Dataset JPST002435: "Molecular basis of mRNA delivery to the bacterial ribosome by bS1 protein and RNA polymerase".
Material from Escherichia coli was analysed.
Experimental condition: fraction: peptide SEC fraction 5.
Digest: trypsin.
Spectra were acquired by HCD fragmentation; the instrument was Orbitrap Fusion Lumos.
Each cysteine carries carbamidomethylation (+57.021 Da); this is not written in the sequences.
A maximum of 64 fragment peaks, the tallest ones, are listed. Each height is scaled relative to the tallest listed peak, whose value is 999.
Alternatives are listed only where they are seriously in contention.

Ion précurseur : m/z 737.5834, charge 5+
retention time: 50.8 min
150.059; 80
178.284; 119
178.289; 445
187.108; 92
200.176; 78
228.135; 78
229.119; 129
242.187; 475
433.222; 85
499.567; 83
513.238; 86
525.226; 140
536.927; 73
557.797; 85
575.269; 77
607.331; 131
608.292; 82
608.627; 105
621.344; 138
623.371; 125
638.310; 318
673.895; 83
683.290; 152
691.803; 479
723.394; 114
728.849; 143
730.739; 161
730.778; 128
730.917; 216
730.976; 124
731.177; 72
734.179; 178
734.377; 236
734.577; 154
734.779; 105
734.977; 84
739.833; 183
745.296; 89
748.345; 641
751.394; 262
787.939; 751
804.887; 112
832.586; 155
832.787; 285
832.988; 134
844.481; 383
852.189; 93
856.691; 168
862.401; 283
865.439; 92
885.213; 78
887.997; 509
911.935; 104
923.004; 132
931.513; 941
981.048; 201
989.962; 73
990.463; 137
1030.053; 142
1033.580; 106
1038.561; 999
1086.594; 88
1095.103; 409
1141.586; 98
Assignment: ANHMALLNCENNIIDVSSLNNTLVAHISHDIIK (confident)
Mods: only the fixed ones | Theoretical neutral mass: 3682.8559 Da | Matched intensity: 76% | Cleavages seen: 17 of 32 | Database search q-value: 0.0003 | Protein: HTH-type transcriptional regulator AdiY (adiY, P33234) | Protein positions: 32-64 | Precursor neutral mass: 3682.881 Da | Order taken from the database: A1-A5, E10-N12, L23-V24, A25-K33
Explained peaks: y(19)(2+) 1038.56; y(17)(2+) 931.51; y(14)(2+) 787.94; b(13)(2+) 748.35; y(16)(2+) 888.00; b(12)(2+) 691.80; y(2)-H2O 242.19; y(20)(2+) 1095.10; y(15)(2+) 844.48; b(6) 638.31; b(15)(2+) 862.40; b(7) 751.39; p-NH3(5+)+i 734.38; y(13)(2+) 730.92; y(18)(2+) 981.05; b(13)-NH3(2+) 739.83; p-NH3(5+) 734.18; p-NH3(5+)+2i 734.58; b(12)-NH3(2+) 683.29; y(19)-NH3(2+) 1030.05; b(5) 525.23; y(17)(3+) 621.34; b(18)-NH3(2+) 990.46; y(17)-NH3(2+) 923.00; internal ID 229.12; y(11)(2+) 623.37; a(7) 723.39; b(14)(2+) 804.89; y(9) 1033.58; p-NH3(5+)+3i 734.78; b(16)(2+) 911.94; internal VS 187.11; b(8) 865.44; y(20)-NH3(2+) 1086.59; b(9)(2+) 513.24; b(8)(2+) 433.22; y(12)(2+) 673.90; internal LN 228.14; b(18)-H2O(2+) 989.96